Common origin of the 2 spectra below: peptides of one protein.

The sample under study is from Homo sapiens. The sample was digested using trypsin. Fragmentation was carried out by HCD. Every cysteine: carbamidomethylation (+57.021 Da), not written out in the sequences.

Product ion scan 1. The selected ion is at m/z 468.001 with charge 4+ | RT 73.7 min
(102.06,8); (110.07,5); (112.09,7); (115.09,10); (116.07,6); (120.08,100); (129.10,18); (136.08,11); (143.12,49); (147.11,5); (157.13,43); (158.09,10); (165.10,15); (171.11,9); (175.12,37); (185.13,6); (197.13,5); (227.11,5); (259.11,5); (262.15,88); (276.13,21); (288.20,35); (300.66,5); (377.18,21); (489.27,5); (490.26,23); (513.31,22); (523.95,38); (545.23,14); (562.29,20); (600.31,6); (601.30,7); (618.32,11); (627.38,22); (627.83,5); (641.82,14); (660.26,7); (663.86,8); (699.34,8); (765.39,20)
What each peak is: 175.12: y1 +R | 288.20: y2 +L | 627.38: y5 +PLE | 513.31: y8 2+ +LER | 663.86: y11 2+ +GED | 523.95: y13 3+ +SR | 562.29: y14 3+ +N[+0.9840] | 185.13: b2 +AL | 600.31: b6 | 300.66: b6 2+ | 158.09: y1-NH3 | 157.13: a2 | 102.06: imm(E) | 112.09: imm(R-NH3)
Putative peptide: ALN[+0.9840]SRGEDLERPLELR (confidence 0.98)

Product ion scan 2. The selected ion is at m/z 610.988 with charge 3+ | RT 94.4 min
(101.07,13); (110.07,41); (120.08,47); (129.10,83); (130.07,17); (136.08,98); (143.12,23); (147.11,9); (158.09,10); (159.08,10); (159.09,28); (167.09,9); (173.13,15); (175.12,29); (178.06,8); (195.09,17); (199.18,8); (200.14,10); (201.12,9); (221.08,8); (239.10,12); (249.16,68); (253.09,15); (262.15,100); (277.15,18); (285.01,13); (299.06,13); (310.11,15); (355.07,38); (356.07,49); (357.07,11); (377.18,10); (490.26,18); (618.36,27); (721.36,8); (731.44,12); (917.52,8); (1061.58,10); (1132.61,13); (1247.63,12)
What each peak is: 175.12: y1 +R | 262.15: y2 +S | 377.18: y3 +D | 490.26: y4 +I | 618.36: y5 +K | 731.44: y6 +L | 917.52: y7 +W | 1061.58: y9 +GS | 1132.61: y10 +A | 1247.63: y11 +D | 721.36: y13 2+ +GH | 277.15: b2 +YI | 158.09: y1-NH3 | 249.16: a2 | 167.09: int. GH-CO | 195.09: int. GH | 253.09: int. HD | 310.11: int. GHD | 110.07: imm(H) | 136.08: imm(Y) | 159.09: imm(W)
Putative peptide: YIIGHDAGSWLKIDSR (confidence 0.99)

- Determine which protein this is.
  Desmoglein-4 (DSG4, Q86SJ6).

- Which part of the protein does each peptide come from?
  ALNSRGEDLERPLELR (129-144), YIIGHDAGSWLKIDSR (427-442).

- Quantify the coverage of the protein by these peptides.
  3% (32 of 1040 residues).